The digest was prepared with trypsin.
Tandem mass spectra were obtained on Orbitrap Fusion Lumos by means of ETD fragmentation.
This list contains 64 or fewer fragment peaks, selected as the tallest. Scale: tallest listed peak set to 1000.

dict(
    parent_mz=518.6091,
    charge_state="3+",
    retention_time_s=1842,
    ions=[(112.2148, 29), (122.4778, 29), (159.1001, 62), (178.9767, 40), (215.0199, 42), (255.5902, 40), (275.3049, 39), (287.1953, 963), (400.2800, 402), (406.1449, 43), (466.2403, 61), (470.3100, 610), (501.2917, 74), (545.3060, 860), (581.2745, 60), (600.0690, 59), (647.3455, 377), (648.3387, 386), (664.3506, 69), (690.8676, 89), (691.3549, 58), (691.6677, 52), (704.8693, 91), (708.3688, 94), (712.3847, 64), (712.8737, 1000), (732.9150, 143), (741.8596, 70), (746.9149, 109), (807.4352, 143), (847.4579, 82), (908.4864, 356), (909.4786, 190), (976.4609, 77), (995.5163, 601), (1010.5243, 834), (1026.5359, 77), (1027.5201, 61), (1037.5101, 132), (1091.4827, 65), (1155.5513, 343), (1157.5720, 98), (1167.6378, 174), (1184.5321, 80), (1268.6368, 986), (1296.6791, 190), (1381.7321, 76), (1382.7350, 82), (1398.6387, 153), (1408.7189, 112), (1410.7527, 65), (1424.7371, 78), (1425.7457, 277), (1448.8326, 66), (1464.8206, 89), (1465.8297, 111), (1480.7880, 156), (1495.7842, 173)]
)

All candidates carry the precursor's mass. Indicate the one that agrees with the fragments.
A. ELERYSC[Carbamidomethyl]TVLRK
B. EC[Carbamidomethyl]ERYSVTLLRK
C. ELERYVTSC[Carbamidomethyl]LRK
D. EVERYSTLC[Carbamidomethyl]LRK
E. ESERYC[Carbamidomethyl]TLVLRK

Select C (ELERYVTSC[Carbamidomethyl]LRK). Matched c and z ions by option: 12 for A, 7 for B, 15 for C, 8 for D and 7 for E.

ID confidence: confident
Marked peaks:
z2: 287.1953
z3: 400.2800
c4: 545.3060
z5: 647.3455
z10^2: 648.3387
c5: 708.3688
c11^2: 712.8737
c6: 807.4352
z7: 847.4579
c7: 908.4864
c8: 995.5163
z8: 1010.5243
c9: 1155.5513
z9+H: 1167.6378
c10: 1268.6368
z10+H: 1296.6791
c11: 1424.7371